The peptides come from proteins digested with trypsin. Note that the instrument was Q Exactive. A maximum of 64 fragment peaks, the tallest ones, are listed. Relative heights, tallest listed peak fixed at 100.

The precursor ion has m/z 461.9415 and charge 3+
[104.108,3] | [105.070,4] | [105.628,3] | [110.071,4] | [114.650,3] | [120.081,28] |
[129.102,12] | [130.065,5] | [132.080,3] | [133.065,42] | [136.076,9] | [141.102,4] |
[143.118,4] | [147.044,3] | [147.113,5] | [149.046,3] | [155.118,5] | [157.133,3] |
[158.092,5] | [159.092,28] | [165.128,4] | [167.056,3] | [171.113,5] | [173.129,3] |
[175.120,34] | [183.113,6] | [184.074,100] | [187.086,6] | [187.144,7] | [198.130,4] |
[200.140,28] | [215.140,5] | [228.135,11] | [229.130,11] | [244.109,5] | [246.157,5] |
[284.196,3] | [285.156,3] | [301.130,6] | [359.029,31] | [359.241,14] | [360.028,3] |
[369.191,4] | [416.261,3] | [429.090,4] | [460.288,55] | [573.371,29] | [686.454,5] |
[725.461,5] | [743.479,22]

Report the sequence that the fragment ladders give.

Precursor m/z 461.9415 at 3+ works out to 1382.803 Da neutral mass.

y ions read from the C-terminal end; the starting point is water plus a proton (19.018):
y1 175.120: +156.102 = R
y2 246.157: +71.037 = A
y3 359.241: +113.084 = L/I
y4 460.288: +101.047 = T
y5 573.371: +113.083 = L/I
y6 686.454: +113.083 = L/I
y7 743.479: +57.025 = G
Remaining mass between the last y ion and MH+: 640.33 = a gap (residues unknown)

Take a proton (1.007) as the start and read the b series from the N-terminus:
b2 228.135: +227.128 = a gap that may be A + R, or L/I + N, or Q + V (this step gives no order)
b3 285.156: +57.021 = G

The complement of y 743.479 lies 356.18 from b 285.156: a gap (residues unknown)

That gives <227.128>G<356.18>GLLTLAR; these steps do not settle the rest. L is written for L/I.

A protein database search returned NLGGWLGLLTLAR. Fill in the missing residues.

227.128 Da is NL, whose residues add up to 227.127.
356.18 Da is GWL, whose residues add up to 356.185.
Total: 1382.803 Da calculated, 1382.803 Da from the precursor.

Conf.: near certain
Ions assigned:
| m/z | ion |
|---|---|
| 143.118 | int(LG-CO) |
| 158.092 | y1-NH3 |
| 159.092 | Imm-W |
| 171.113 | int(LG) |
| 175.120 | y1 |
| 187.144 | int(LT-CO) |
| 200.140 | a2 |
| 215.140 | int(LT) |
| 228.135 | b2 |
| 229.130 | y2-NH3 |
| 244.109 | int(GW) |
| 246.157 | y2 |
| 284.196 | int(LGL) |
| 285.156 | b3 |
| 301.130 | int(GGW) |
| 359.241 | y3 |
| 460.288 | y4 |
| 573.371 | y5 |
| 686.454 | y6 |
| 725.461 | y7-H2O |
| 743.479 | y7 |